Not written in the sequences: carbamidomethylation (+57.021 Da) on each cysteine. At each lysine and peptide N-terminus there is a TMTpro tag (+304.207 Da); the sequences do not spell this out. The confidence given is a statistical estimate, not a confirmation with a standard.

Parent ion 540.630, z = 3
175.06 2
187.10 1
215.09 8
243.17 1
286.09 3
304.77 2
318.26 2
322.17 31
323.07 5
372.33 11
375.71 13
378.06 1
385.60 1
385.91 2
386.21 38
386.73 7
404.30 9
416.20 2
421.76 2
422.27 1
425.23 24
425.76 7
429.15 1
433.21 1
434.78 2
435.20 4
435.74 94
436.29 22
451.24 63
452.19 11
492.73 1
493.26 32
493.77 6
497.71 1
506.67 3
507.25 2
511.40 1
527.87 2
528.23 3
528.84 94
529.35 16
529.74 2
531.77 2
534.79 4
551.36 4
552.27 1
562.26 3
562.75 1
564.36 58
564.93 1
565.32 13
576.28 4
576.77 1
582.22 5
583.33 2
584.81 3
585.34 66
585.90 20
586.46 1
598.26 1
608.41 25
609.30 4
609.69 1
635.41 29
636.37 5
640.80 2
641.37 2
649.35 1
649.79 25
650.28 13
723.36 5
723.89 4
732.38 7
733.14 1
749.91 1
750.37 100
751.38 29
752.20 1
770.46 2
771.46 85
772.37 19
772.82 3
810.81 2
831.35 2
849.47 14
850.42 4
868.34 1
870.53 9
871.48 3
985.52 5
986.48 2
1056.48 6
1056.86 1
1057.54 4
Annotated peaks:
y1	175.06
y5^2+	318.26
y2	322.17
y6^2+	375.71
b4^2+	386.21
b1	404.30
y7^2+	425.23
b5^2+	435.74
y3	451.24
y3 isotope	452.19
b6^2+	493.26
b7^2+	528.84
b2	551.36
b2 isotope	552.27
y4	564.36
b8^2+	585.34
b3	608.41
b3 isotope	609.30
y5	635.41
y5 isotope	636.37
b9^2+	649.79
b10^2+	723.36
y6-H2O	732.38
y6	750.37
y6 isotope	751.38
b4	771.46
b4 isotope	772.37
y7	849.47
y7 isotope	850.42
b5	870.53
b5 isotope	871.48
b6	985.52
b6 isotope	986.48
b7	1056.48
Best hit: VFGYVDALEFR
Confidence: 99%
Modifications: only the fixed ones; Explained intensity: 80%; Bonds covered: 10 of 10; Neutral mass: 1618.868 Da; Stretches of unproven order: none

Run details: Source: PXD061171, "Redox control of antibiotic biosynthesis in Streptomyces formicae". The sample material stems from Streptomyces formicae. Sample conditions: material: whole-cell biomass; medium: SFM agar; time: 5 days growth. Proteins were digested with trypsin. Run on Orbitrap Eclipse, fragmented with CID. Fragment tolerance: 0.5 m/z.